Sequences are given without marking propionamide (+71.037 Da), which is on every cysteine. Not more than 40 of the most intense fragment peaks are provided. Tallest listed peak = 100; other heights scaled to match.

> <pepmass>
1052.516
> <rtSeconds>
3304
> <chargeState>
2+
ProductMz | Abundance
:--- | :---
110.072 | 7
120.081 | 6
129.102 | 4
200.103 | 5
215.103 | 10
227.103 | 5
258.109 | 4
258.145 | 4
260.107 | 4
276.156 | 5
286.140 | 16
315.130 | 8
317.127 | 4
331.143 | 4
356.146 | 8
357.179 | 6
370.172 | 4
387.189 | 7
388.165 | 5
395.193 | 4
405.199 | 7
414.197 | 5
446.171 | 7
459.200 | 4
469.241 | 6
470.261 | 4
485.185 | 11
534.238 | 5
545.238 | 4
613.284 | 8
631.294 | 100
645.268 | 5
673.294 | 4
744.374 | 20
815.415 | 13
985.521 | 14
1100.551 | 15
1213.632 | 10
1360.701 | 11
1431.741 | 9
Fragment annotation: 276.156 y2; 405.199 y3; 534.238 y4; 631.294 y5; 744.374 y6; 815.415 y7; 985.521 y9; 1100.551 y10; 1213.632 y11; 1360.701 y12; 1431.741 y13; 215.103 b2; 286.140 b3; 357.179 b4; 414.197 b5; 545.238 b6; 673.294 b7; 129.102 y1-H2O; 387.189 y3-H2O; 613.284 y5-H2O; 258.145 a3; 200.103 internal QA; 227.103 internal PE; 258.109 internal DAA; 260.107 internal MQ; 315.130 internal DAAG; 317.127 internal GMQ; 331.143 internal MQA; 356.146 internal PEE; 388.165 internal AGMQ; 485.185 internal PEEE; 120.081 imm(F)
Proposed peptide: VDAAGMQAFIDGLALPEEEK (0.99)
PTMs: none; Intensity explained: 89%

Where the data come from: Digestion was done with trypsin. For these measurements the instrument was Q Exactive.